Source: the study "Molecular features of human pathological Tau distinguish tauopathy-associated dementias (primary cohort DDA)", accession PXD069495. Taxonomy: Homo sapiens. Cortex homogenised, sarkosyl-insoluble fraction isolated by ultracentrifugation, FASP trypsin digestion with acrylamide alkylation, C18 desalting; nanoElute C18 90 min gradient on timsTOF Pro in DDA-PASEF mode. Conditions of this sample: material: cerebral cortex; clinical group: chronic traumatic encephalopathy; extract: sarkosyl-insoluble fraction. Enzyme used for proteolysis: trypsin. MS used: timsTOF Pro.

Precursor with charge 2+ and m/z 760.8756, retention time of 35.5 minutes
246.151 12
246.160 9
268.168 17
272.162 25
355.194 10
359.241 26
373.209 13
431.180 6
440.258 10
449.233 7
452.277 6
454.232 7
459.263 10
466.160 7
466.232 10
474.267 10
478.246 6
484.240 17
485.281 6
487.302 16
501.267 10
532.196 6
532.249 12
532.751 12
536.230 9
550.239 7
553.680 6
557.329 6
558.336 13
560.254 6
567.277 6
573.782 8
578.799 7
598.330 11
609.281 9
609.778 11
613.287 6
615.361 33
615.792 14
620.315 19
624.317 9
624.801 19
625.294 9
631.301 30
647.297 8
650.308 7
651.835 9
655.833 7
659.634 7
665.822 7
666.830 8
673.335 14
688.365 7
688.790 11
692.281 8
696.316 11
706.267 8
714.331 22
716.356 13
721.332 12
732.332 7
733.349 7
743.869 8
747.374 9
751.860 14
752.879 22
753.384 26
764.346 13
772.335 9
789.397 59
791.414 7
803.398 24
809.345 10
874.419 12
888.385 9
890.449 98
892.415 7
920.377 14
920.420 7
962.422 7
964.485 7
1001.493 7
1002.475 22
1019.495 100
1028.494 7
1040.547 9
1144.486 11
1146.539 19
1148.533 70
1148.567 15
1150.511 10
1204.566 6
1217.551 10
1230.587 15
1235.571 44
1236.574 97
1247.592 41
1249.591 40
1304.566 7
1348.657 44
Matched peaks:
246.160	y2
268.168	b3-18
355.194	b4-18
359.241	y3
373.209	b4
484.240	b5-18
487.302	y4
598.330	y5-17
609.281	y10-18^2
609.778	y10-17^2
613.287	b6-18
615.361	y5
631.301	b6
665.822	y11-18^2
714.331	b7-18
716.356	y12-18^2
732.332	b7
751.860	precursor-18^2
789.397	y6
888.385	b8-18
890.449	y7
1001.493	y8-18
1002.475	y8-17
1019.495	y8
1144.486	b10-18
1148.533	y9
1217.551	y10-18
1235.571	y10
1348.657	y11
Proposed peptide: ATLSEETC(pam)QQLAR
Posterior probability: 99%
Modifications: propionamide on C8; Precursor mass error: +4.3 ppm; Intensity explained: 46%; Protein match: 3',5'-cyclic-AMP phosphodiesterase 4A (PDE4A, P27815); Protein positions: 220-232; Neutral mass: 1519.737 Da